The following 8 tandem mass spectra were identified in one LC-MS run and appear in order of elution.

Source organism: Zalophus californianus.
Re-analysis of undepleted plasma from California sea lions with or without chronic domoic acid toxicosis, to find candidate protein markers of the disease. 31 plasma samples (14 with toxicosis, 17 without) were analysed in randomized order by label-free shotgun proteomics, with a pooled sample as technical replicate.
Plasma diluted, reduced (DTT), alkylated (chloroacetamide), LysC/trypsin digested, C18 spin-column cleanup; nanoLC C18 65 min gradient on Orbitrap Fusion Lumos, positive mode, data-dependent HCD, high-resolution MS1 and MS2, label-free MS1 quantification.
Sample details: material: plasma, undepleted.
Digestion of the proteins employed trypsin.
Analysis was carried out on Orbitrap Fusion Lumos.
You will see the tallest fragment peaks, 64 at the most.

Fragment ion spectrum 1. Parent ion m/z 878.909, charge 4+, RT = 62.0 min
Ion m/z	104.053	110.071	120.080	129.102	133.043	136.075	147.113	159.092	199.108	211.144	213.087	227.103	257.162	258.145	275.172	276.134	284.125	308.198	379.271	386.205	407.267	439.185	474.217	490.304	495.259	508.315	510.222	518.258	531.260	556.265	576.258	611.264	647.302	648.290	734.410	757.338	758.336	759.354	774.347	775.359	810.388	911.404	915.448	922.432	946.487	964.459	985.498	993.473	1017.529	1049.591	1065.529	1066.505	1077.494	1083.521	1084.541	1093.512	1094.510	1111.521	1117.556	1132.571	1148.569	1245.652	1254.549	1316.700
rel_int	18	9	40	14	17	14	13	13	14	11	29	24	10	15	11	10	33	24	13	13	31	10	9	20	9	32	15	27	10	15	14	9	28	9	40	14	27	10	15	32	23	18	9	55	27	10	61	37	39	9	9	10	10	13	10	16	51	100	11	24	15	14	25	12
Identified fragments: 104.05 (imm. M), 110.07 (imm. H), 120.08 (imm. F), 129.10 (y1-H2O), 133.04 (imm. C(cam)), 147.11 (y1), 199.11 (internal TP), 211.14 (internal PL), 213.09 (internal PD), 227.10 (internal PE), 257.16 (y2-H2O), 258.15 (y2-NH3), 275.17 (y2), 276.13 (internal FQ), 284.13 (internal PDA), 308.20 (internal PPL), 386.21 (y3-H2O), 407.27 (internal PPLV), 439.19 (internal PEPD), 474.22 (b9-NH3^2+), 508.32 (internal PPLVT), 510.22 (internal PEPDA), 518.26 (y4), 556.27 (b10^2+), 647.30 (y5), 758.34 (y6-NH3), 775.36 (y6), 810.39 (b7), 922.43 (y7), 964.46 (b9), 993.47 (y8), 1077.49 (y9-NH3), 1083.52 (a10), 1093.51 (b10-H2O), 1094.51 (y9), 1111.52 (b10), 1254.55 (y10)
Suggested sequence: LSHKDDNPGFPPLVTPEPDAMC[Carbamidomethyl]TAFQENEQK
Match probability: 90%

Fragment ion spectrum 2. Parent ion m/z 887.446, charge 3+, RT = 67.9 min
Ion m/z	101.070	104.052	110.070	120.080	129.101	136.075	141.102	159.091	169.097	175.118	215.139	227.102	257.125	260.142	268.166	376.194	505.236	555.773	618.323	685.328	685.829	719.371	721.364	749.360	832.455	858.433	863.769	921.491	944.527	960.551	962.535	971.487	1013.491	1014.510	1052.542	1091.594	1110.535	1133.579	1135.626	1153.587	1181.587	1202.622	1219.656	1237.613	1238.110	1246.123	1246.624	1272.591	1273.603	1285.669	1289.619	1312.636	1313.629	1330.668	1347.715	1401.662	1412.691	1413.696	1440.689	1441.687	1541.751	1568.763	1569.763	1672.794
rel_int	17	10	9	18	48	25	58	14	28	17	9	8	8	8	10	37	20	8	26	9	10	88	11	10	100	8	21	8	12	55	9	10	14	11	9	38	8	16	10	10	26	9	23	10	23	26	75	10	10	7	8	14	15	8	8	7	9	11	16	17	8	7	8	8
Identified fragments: 101.07 (imm. Q), 104.05 (imm. M), 141.10 (a2), 159.09 (imm. W), 169.10 (b2), 175.12 (y1), 215.14 (internal IT), 227.10 (internal PE), 257.13 (internal QQ), 260.14 (internal MK), 376.19 (y4), 505.24 (y5), 618.32 (y6), 719.37 (y7), 832.46 (y8), 921.49 (b8), 960.55 (y9), 1052.54 (b9), 1091.59 (y10), 1133.58 (b19-H2O^2+), 1153.59 (a10), 1181.59 (b10), 1202.62 (y11-NH3), 1219.66 (y11), 1237.61 (y21-NH3^2+), 1238.11 (y21-NH3^2+ 13C), 1246.12 (y21^2+), 1246.62 (y21^2+ 13C), 1312.64 (b11), 1313.63 (b11 13C), 1330.67 (y12-NH3), 1347.72 (y12), 1412.69 (a12), 1413.70 (a12 13C), 1440.69 (b12), 1441.69 (b12 13C), 1568.76 (b13), 1569.76 (b13 13C)
Suggested sequence: APPEWRALMEMQQMKITLEGSGR selected as M+1
Match probability: 99%

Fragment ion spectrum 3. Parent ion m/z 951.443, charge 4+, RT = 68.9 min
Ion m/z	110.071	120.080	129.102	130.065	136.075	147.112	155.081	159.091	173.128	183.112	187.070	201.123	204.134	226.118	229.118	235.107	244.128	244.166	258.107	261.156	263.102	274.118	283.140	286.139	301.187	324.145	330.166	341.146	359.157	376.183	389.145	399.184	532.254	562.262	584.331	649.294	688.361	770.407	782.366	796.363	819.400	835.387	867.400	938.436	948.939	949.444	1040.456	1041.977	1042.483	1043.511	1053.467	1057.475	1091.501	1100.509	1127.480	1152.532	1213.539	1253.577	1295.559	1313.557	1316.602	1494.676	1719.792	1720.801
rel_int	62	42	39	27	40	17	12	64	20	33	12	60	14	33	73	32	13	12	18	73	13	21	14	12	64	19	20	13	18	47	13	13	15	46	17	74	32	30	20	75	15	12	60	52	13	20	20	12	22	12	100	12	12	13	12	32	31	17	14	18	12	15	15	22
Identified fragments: 110.07 (imm. H), 120.08 (imm. F), 129.10 (y1-H2O), 147.11 (y1), 155.08 (internal GP), 159.09 (imm. W), 187.07 (internal DA), 201.12 (a2), 226.12 (internal PQ), 229.12 (b2), 235.11 (internal FS), 244.13 (y2-NH3), 258.11 (internal DAA), 261.16 (y2), 274.12 (internal SW), 283.14 (internal PQG), 286.14 (internal PST), 324.15 (internal WH), 330.17 (b3), 359.16 (y3-NH3), 376.18 (y3), 389.15 (internal SWD), 399.18 (b4-H2O), 562.26 (y4), 584.33 (internal PIVHH), 649.29 (y5), 770.41 (internal PIVHHW), 796.36 (y6), 867.40 (y7), 938.44 (y8), 948.94 (b16^2+), 949.44 (b16^2+ 13C), 1041.98 (b17^2+), 1042.48 (b17^2+ 13C), 1053.47 (y9), 1127.48 (b10), 1152.53 (y10), 1253.58 (y11), 1313.56 (b11), 1316.60 (b23-H2O^2+), 1494.68 (y14), 1719.79 (y16), 1720.80 (y16 13C)
Suggested sequence: LDTSQDGWHSWPIVHHWPQGPSTVDAAFSWDNK selected as M+1
Match probability: 99%

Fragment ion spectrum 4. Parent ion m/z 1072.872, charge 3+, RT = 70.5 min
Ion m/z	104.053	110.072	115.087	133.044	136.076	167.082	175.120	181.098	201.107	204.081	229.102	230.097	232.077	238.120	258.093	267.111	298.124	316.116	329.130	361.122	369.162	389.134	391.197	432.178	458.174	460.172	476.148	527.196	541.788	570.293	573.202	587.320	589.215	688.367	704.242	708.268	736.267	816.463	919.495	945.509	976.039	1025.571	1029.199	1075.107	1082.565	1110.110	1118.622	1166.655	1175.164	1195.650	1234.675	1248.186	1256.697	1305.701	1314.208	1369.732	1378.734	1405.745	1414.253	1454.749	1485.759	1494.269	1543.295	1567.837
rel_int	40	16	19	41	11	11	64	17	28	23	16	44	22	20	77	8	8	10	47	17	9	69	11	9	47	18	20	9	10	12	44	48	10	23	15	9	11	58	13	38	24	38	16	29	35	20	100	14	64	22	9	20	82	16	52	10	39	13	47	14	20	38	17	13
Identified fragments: 104.05 (imm. M), 110.07 (imm. H), 133.04 (imm. C(cam)), 136.08 (imm. Y), 175.12 (y1), 201.11 (a2), 204.08 (internal C[Carbamidomethyl]A-CO), 229.10 (b2), 230.10 (internal PC[Carbamidomethyl]-CO), 232.08 (internal C[Carbamidomethyl]A), 258.09 (internal PC[Carbamidomethyl]), 267.11 (internal HE), 316.12 (internal AED), 329.13 (internal PC[Carbamidomethyl]A), 361.12 (internal C[Carbamidomethyl]AE), 389.13 (b3), 391.20 (y3), 432.18 (a4), 458.17 (internal PC[Carbamidomethyl]AE), 460.17 (b4), 476.15 (internal C[Carbamidomethyl]AED), 541.79 (y9^2+), 570.29 (y5-NH3), 573.20 (internal PC[Carbamidomethyl]AED), 587.32 (y5), 589.22 (b5), 688.37 (y6), 704.24 (b6), 736.27 (internal PC[Carbamidomethyl]AEDY), 816.46 (y7), 919.50 (y15^2+), 945.51 (y8), 976.04 (y16^2+), 1025.57 (y17^2+), 1075.11 (y18^2+), 1082.57 (y9), 1110.11 (y19-NH3^2+), 1118.62 (y19^2+), 1166.66 (y20-NH3^2+), 1175.16 (y20^2+), 1195.65 (y10), 1248.19 (y21-NH3^2+), 1256.70 (y21^2+), 1305.70 (y22-NH3^2+), 1314.21 (y22^2+), 1369.73 (y23-H2O^2+), 1378.73 (y23^2+), 1405.75 (y24-NH3^2+), 1414.25 (y24^2+), 1454.75 (y12), 1485.76 (y25-NH3^2+), 1494.27 (y25^2+), 1567.84 (y13)
Suggested sequence: MPC[Carbamidomethyl]AEDYLSVVLNRLC[Carbamidomethyl]VLHEKTPVSER selected as M+1
Match probability: 99%

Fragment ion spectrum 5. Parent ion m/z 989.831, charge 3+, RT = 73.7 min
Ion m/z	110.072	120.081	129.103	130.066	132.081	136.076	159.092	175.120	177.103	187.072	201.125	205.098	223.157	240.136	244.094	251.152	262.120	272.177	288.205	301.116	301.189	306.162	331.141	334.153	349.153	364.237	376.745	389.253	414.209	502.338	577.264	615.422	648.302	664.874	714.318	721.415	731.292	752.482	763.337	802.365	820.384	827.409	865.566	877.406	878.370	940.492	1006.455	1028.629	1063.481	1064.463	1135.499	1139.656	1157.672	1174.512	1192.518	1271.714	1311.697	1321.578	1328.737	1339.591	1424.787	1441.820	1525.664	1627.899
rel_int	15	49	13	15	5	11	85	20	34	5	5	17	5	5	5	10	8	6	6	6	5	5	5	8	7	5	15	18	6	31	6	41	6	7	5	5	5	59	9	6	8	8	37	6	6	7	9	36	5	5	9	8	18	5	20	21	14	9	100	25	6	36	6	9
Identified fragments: 110.07 (imm. H), 120.08 (imm. F), 136.08 (imm. Y), 159.09 (imm. W), 175.12 (y1), 177.10 (a2), 187.07 (internal GE), 201.13 (internal SL), 205.10 (b2), 223.16 (internal LH-CO), 244.09 (internal NE), 251.15 (internal LH), 262.12 (b3), 288.21 (y2), 301.12 (internal GNE), 331.14 (b4-H2O), 349.15 (b4), 364.24 (internal LHL), 376.75 (y6^2+), 389.25 (y3), 502.34 (y4), 577.26 (b6), 615.42 (y5), 664.87 (y11^2+), 721.42 (y12^2+), 752.48 (y6), 763.34 (b14^2+), 820.38 (b8), 865.57 (y7), 877.41 (b9), 1006.46 (b10), 1028.63 (y8), 1063.48 (b11), 1139.66 (y9-H2O), 1157.67 (y9), 1174.51 (b12-H2O), 1192.52 (b12), 1271.71 (y10), 1321.58 (b13-H2O), 1328.74 (y11), 1339.59 (b13), 1424.79 (y12-NH3), 1441.82 (y12), 1525.66 (b14), 1627.90 (y13)
Suggested sequence: GFGSLDDKGEGEFWLGNEYLHLLTLR selected as M+1
Match probability: 99%

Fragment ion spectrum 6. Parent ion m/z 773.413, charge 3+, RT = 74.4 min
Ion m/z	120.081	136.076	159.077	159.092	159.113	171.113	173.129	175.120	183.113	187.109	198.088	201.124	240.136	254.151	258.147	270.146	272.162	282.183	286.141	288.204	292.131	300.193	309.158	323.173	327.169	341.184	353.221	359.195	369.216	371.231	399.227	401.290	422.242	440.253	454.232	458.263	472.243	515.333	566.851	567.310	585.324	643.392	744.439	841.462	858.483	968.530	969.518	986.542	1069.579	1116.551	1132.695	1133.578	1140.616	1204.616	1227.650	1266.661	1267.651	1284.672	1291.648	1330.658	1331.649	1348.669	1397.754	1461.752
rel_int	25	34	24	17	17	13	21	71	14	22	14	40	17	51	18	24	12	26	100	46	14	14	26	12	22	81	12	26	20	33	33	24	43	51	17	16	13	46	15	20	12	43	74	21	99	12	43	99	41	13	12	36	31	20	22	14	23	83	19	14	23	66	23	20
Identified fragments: 159.08 (b2), 159.11 (internal SV-CO), 171.11 (internal LG), 173.13 (internal SI-CO), 175.12 (y1), 183.11 (internal SI-H2O), 187.11 (internal SV), 201.12 (internal SI), 240.14 (internal LGS-H2O), 254.15 (b3-H2O), 258.15 (internal LGS), 272.16 (b3), 282.18 (internal ISV-H2O), 286.14 (internal LGD), 288.20 (y2), 300.19 (internal ISV), 341.18 (b4-H2O), 359.20 (b4), 371.23 (internal ILGS), 399.23 (internal LGDI), 401.29 (y3), 440.25 (b5-H2O), 458.26 (b5), 515.33 (y4), 643.39 (y5), 744.44 (y6), 841.46 (y7-NH3), 858.48 (y7), 968.53 (y8-H2O), 969.52 (y8-NH3), 986.54 (y8), 1069.58 (y9-CH4SO), 1116.55 (y9-NH3), 1133.58 (y9), 1140.62 (y10-CH4SO), 1204.62 (y10), 1227.65 (y11-CH4SO), 1284.67 (y12-CH4SO), 1291.65 (y11), 1330.66 (y12-H2O), 1331.65 (y12-NH3), 1348.67 (y12), 1397.75 (y13-CH4SO), 1461.75 (y13)
Suggested sequence: ASISVLGDILGSAM[Oxidation]QNTQNLLR selected as M+1
Match probability: 99%

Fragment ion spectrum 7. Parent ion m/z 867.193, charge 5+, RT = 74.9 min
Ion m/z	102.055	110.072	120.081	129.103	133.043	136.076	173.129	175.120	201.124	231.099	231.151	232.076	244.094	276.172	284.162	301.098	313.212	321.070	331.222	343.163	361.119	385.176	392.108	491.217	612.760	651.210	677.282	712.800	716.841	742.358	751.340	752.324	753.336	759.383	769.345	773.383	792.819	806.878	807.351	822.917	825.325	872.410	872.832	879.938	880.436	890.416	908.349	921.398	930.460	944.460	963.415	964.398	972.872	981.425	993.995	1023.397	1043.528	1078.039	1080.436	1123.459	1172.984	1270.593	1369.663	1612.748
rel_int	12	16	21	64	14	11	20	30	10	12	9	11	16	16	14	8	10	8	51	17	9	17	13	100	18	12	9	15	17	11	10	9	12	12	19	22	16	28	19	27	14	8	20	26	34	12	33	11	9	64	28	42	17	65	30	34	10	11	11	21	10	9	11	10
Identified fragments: 102.06 (imm. E), 110.07 (imm. H), 120.08 (imm. F), 133.04 (imm. C(cam)), 136.08 (imm. Y), 173.13 (internal SL-CO), 175.12 (y1), 201.12 (internal SL), 231.10 (internal TE), 232.08 (internal AC[Carbamidomethyl]), 244.09 (internal NE), 276.17 (b2), 313.21 (y2-H2O), 321.07 (internal C[Carbamidomethyl]C[Carbamidomethyl]), 331.22 (y2), 343.16 (internal VNE), 361.12 (internal EAC[Carbamidomethyl]), 385.18 (y5^2+), 392.11 (internal AC[Carbamidomethyl]C[Carbamidomethyl]), 491.22 (y7^2+), 612.76 (y10^2+), 651.21 (internal PDC[Carbamidomethyl]YD), 677.28 (y11^2+), 712.80 (y12^2+), 716.84 (b12^2+), 751.34 (y5-H2O), 752.32 (y5-NH3), 769.35 (y5), 773.38 (b13^2+), 792.82 (y13^2+), 822.92 (b14^2+), 872.83 (y14^2+), 879.94 (b15^2+), 880.44 (b15^2+ 13C), 908.35 (y15^2+), 944.46 (b16^2+), 963.42 (y7-H2O), 964.40 (y7-NH3), 972.87 (y16^2+), 981.43 (y7), 994.00 (b17^2+), 1023.40 (y17^2+), 1043.53 (b18^2+), 1078.04 (b19-H2O^2+), 1123.46 (y19^2+), 1172.98 (y20^2+)
Suggested sequence: KFPSGTFEQIC[Carbamidomethyl]HLVNEVVSLTEAC[Carbamidomethyl]C[Carbamidomethyl]AEGADPDC[Carbamidomethyl]YDRR selected as M+1
Match probability: 99%

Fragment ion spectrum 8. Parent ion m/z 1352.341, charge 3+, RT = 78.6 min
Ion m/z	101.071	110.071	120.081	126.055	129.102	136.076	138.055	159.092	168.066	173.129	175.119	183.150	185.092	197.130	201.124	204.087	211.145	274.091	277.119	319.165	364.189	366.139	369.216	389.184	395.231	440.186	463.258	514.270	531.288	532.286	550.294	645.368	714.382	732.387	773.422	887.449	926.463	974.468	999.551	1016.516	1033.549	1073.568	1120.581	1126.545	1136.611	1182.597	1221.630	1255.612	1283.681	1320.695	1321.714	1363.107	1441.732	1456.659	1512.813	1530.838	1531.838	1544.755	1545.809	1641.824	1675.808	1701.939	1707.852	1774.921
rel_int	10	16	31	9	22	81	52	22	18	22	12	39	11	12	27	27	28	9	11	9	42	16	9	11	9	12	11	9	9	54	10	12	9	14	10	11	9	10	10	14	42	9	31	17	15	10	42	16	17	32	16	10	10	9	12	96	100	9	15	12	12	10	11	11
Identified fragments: 101.07 (imm. Q), 110.07 (imm. H), 120.08 (imm. F), 129.10 (y1-H2O), 136.08 (imm. Y), 173.13 (a2), 183.15 (internal IP-CO), 185.09 (internal SP), 201.12 (b2), 211.15 (internal IP), 364.19 (b3), 389.18 (internal PYQ), 395.23 (y3), 463.26 (b4), 514.27 (y4-H2O), 532.29 (y4), 550.29 (b5), 645.37 (y5), 732.39 (b7-H2O), 773.42 (y6), 1016.52 (y8-NH3), 1033.55 (y8), 1120.58 (y9), 1221.63 (y10), 1255.61 (y22^2+), 1320.70 (y11), 1512.81 (y13-H2O), 1530.84 (y13), 1531.84 (y13 13C), 1544.76 (y28-H2O^2+), 1675.81 (b16), 1774.92 (b17)
Suggested sequence: SLYVSVTVVLHSGSDMVEAEYSGIPIVTSPYQIHFTK selected as M+1
Match probability: 90%